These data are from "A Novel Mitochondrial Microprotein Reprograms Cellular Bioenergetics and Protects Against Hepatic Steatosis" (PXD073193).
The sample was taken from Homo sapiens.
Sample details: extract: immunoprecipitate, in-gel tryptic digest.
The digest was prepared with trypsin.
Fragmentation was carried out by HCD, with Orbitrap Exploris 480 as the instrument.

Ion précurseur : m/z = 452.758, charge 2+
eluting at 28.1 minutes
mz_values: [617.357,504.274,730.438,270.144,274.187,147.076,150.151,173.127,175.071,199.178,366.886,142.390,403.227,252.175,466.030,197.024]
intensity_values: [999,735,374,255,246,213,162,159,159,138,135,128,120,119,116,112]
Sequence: SSIITEVR - high, 99%
Monoisotopic mass: 903.5025 Da
Share of listed intensity explained: 74%
Backbone bonds with an ion: 5 of 7
Protein: Keratin, type II cytoskeletal 78 (KRT78, Q8N1N4)
Residues: 279-286
Precursor neutral mass: 903.501 Da
Specificity: one end was not made by the enzyme
Stretches of unproven order: V7-R8
Peaks accounted for: 147.076 a2, 175.071 b2, 270.144 b3-18, 274.187 y2, 403.227 y3, 504.274 y4, 617.357 y5, 730.438 y6